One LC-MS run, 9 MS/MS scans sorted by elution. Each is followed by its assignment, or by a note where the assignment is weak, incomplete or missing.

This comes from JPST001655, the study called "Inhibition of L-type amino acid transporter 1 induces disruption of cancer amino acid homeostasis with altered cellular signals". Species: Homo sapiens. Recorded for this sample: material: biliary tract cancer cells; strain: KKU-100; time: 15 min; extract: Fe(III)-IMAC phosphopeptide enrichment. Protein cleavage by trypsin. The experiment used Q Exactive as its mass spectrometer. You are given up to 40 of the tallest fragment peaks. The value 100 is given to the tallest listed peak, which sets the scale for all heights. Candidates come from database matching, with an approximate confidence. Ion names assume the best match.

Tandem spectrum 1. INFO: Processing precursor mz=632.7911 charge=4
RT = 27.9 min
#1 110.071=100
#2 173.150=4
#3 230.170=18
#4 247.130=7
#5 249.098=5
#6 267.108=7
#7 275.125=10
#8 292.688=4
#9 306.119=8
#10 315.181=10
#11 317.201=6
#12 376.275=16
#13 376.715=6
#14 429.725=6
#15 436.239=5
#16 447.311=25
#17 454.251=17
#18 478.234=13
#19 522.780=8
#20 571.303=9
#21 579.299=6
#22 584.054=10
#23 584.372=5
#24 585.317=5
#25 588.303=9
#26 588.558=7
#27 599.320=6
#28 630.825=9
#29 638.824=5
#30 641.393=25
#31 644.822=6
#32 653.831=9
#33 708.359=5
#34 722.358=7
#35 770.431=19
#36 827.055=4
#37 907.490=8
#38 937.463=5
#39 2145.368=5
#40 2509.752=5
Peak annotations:
ion	m/z
y1 +K[TMT6plex]	376.275
y2 +A	447.311
y3 +H	584.372
y3(2+)	292.688
y4 +G	641.393
y5 +E	770.431
y6 +H	907.490
y6(2+)	454.251
y7(2+) +H	522.780
b1 +[TMT6plex]-S	317.201
y5-H2O(2+)	376.715
b4-H3PO4(2+)	315.181
HH-CO internal	247.130
HE-H2O internal	249.098
HE internal	267.108
HH internal	275.125
H immonium	110.071
whole tag	230.170
Top hit: [TMT6plex]-SSS[Phospho]RPC[Carbamidomethyl]S[Phospho]PVHHHEGHAK[TMT6plex]
Match confidence: possible
Other possibilities: [TMT6plex]-SS[Phospho]SRPC[Carbamidomethyl]S[Phospho]PVHHHEGHAK[TMT6plex] (possible)
These differ only in where the modification sits.

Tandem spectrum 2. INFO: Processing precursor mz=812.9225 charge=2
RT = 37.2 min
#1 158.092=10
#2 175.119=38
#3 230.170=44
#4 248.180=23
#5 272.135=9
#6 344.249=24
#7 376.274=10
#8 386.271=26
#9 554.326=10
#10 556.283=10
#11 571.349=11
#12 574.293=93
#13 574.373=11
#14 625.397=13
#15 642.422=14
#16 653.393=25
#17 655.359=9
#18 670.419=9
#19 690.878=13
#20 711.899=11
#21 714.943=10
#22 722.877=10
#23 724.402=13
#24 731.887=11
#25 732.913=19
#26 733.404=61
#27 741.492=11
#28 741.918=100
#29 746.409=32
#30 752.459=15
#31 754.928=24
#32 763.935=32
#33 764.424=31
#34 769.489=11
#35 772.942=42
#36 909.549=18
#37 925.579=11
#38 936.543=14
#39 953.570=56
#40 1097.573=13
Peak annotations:
ion	m/z
y1 +R	175.119
y5	574.293
b1 +[TMT6plex]-R	386.271
b3 +AN	571.349
b4 +V	670.419
b5 +V	769.489
y1-NH3	158.092
y2-NH3	272.135
y5-H2O	556.283
b3-NH3	554.326
b4-NH3	653.393
b5-NH3	752.459
b7-H3PO4	953.570
a4	642.422
a5	741.492
precursor-H3PO4(2+)	763.935
whole tag	230.170
Top hit: [TMT6plex]-RANVVTT[Phospho]PSTNR
Match confidence: probable
Calculated mass: 1623.8297 Da
Share of listed intensity explained: 45%

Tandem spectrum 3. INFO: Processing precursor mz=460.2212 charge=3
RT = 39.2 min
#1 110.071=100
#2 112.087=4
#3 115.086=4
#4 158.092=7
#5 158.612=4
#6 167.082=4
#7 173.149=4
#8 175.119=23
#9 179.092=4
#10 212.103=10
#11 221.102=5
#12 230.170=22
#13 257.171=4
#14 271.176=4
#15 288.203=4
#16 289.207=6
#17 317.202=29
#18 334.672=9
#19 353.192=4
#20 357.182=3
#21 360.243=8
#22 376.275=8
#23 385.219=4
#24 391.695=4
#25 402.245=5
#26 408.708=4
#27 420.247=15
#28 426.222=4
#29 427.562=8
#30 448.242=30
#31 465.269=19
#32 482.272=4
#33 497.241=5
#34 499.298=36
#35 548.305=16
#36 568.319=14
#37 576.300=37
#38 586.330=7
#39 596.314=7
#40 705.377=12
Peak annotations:
ion	m/z
y1 +R	175.119
y2 +L	288.203
y3 +N	402.245
y4 +P	499.298
b1 +[TMT6plex]-S	317.202
b2 +M	448.242
b3 +Q	576.300
b4(2+) +H	357.182
y1-NH3	158.092
y2-NH3	271.176
y3-NH3	385.219
y4-NH3	482.272
y5-H3PO4	568.319
y6-H3PO4	705.377
y6-H3PO4(2+)	353.192
b5-H3PO4(2+)	391.695
b7-H3PO4(2+)	497.241
a1	289.207
a2	420.247
a3	548.305
precursor-H3PO4(3+)	427.562
PN internal	212.103
H immonium	110.071
R-NH3 immonium	112.087
whole tag	230.170
Top hit: [TMT6plex]-SMQHS[Phospho]PNLR
Match confidence: confident
Calculated mass: 1377.6427 Da
Share of listed intensity explained: 81%

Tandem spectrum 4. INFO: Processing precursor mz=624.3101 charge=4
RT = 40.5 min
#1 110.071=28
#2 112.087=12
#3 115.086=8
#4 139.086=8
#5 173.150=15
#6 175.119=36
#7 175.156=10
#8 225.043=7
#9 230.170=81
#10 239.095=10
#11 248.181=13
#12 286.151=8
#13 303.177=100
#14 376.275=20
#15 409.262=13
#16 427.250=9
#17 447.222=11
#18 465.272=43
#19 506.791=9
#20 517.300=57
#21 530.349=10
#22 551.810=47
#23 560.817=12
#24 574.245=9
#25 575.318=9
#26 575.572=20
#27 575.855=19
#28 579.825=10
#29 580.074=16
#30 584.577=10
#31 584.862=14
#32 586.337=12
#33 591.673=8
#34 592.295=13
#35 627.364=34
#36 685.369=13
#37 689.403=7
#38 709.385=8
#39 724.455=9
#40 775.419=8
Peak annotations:
ion	m/z
y1 +R	175.119
y2 +Q	303.177
y6(2+)	465.272
b3(2+) +[TMT6plex]-TK[TMT6plex]E	409.262
b5(2+) +TD	517.300
y2-NH3	286.151
y7-H3PO4(2+)	506.791
b6-H3PO4(2+)	551.810
PGK[TMT6plex]D internal	627.364
R-NH3 immonium	112.087
whole tag	230.170
Top hit: [TMT6plex]-TK[TMT6plex]ETDS[Phospho]PST[Phospho]PGK[TMT6plex]DQR
Match confidence: probable
Other possibilities: [TMT6plex]-TK[TMT6plex]ETDSPS[Phospho]T[Phospho]PGK[TMT6plex]DQR (unlikely)
These differ only in where the modification sits.
Calculated mass: 2493.2122 Da
Share of listed intensity explained: 56%

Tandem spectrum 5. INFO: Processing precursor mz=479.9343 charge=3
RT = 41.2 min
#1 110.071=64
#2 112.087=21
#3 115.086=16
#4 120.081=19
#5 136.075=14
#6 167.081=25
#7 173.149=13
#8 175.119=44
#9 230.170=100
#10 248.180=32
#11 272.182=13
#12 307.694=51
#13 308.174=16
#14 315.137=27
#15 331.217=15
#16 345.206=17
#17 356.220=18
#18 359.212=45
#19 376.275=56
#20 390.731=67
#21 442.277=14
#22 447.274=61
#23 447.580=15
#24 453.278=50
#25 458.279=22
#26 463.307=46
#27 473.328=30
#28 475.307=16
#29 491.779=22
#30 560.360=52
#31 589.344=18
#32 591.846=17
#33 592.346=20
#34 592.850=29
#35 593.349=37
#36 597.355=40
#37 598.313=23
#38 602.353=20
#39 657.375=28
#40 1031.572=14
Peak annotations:
ion	m/z
y1 +K[TMT6plex]	376.275
y2 +S	463.307
y3 +P	560.360
b1 +[TMT6plex]-E	359.212
b2 +V	458.279
b3(2+) +R	307.694
b4(2+) +P	356.220
b3-NH3	597.355
b5-H3PO4(2+)	390.731
a1	331.217
precursor-H3PO4(3+)	447.274
R-NH3 immonium	112.087
whole tag	230.170
Top hit: [TMT6plex]-EVRPS[Phospho]PSK[TMT6plex]
Match confidence: confident
Calculated mass: 1436.7794 Da
Share of listed intensity explained: 48%
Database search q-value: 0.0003

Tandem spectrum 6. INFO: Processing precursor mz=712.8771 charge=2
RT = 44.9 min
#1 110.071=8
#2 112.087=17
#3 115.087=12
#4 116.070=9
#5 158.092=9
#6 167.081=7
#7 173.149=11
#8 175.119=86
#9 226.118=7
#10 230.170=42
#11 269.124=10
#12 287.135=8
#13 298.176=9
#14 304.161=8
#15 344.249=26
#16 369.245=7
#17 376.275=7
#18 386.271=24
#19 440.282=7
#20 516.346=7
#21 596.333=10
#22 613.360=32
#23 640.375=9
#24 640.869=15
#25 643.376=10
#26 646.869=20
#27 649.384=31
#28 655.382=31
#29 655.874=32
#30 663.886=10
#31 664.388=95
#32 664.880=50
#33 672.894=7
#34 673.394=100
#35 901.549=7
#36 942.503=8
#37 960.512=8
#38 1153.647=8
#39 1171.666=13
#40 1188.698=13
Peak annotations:
ion	m/z
y1 +R	175.119
y2 +E	304.161
b1 +[TMT6plex]-R	386.271
y1-NH3	158.092
y2-NH3	287.135
b2-NH3	440.282
b4-H3PO4	613.360
a3	516.346
precursor-H3PO4(2+)	663.886
PSL internal	298.176
R-NH3 immonium	112.087
whole tag	230.170
Top hit: [TMT6plex]-RASS[Phospho]PSLIER
Match confidence: possible
Other possibilities: [TMT6plex]-RAS[Phospho]SPSLIER (unlikely); [TMT6plex]-RASSPS[Phospho]LIER (unlikely)
These differ only in where the modification sits.

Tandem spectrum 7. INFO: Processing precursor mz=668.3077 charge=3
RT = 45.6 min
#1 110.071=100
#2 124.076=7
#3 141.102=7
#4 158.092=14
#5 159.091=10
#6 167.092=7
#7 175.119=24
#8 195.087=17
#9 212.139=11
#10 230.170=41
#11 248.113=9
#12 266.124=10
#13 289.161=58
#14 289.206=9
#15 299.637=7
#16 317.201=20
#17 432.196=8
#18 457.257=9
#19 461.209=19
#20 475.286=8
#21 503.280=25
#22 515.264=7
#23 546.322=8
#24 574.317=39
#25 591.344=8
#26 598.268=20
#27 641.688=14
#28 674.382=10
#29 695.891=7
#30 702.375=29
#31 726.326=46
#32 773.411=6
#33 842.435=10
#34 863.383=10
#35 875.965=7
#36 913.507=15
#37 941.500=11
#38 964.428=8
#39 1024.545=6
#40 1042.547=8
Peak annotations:
ion	m/z
y1 +R	175.119
y3 +GG	289.161
y5 +GD	461.209
y6 +H	598.268
y6(2+)	299.637
y8 +GA	726.326
y9 +H	863.383
y9(2+)	432.196
y10 +T	964.428
b1 +[TMT6plex]-S	317.201
b2 +W	503.280
b3 +A	574.317
b4 +Q	702.375
b5 +A	773.411
y1-NH3	158.092
b6-H3PO4	842.435
b7-H3PO4	941.500
b8-H3PO4	1042.547
a1	289.206
a2	475.286
a3	546.322
a4	674.382
HG-CO internal	167.092
HG internal	195.087
HGA internal	266.124
H immonium	110.071
W immonium	159.091
whole tag	230.170
Top hit: [TMT6plex]-SWAQAS[Phospho]VTHGAHGDGGR
Match confidence: confident
Calculated mass: 2001.9009 Da
Share of listed intensity explained: 85%
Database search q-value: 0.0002

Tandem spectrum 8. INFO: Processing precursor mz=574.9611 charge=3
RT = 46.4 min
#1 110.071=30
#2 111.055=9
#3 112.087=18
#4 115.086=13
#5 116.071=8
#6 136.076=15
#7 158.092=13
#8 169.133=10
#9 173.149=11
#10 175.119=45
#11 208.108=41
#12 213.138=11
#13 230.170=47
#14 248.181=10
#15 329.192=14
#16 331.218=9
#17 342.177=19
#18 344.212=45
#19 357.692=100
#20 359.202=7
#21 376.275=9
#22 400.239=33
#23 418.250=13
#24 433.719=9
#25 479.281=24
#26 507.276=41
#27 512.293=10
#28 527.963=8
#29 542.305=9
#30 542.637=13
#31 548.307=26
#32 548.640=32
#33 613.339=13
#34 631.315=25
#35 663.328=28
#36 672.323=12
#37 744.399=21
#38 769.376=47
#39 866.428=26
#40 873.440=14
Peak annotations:
ion	m/z
y1 +R	175.119
y3 +PS	359.202
y6 +GQS	631.315
y7 +I	744.399
y8 +E	873.440
y11(2+) +PVR	613.339
b1 +[TMT6plex]-T	331.218
y1-NH3	158.092
y3-NH3	342.177
b2-H3PO4	400.239
precursor-H3PO4(3+)	542.305
R-NH3 immonium	112.087
whole tag	230.170
precursor-H3PO4(3+)+i	542.637
Top hit: [TMT6plex]-TS[Phospho]PVREIGQSPSR
Match confidence: confident
Calculated mass: 1721.8665 Da
Share of listed intensity explained: 32%
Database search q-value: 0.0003

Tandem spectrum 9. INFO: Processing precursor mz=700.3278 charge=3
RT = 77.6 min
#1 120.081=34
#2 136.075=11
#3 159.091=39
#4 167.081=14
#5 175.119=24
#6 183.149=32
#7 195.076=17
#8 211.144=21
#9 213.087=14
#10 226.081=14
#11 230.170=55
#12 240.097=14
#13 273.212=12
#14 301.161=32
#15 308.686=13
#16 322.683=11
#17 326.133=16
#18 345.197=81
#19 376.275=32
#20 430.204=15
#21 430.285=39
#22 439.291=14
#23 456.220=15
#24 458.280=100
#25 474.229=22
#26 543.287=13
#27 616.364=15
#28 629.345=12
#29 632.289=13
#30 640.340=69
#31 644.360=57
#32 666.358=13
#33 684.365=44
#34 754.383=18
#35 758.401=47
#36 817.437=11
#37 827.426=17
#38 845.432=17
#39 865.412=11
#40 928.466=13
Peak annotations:
ion	m/z
y1 +R	175.119
b1 +[TMT6plex]-D	345.197
b2 +I	458.280
b3 +W	644.360
b4 +N	758.401
b5 +S	845.432
y4-H3PO4	474.229
y6-H3PO4	684.365
b5-H2O	827.426
b6-H2O	928.466
a2	430.285
a3	616.364
a5	817.437
PL-CO internal	183.149
PL internal	211.144
W immonium	159.091
whole tag	230.170
Top hit: [TMT6plex]-DIWNSTEQNPLETS[Phospho]R
Match confidence: likely
Other possibilities: [TMT6plex]-DIWNSTEQNPLET[Phospho]SR (unlikely)
These differ only in where the modification sits.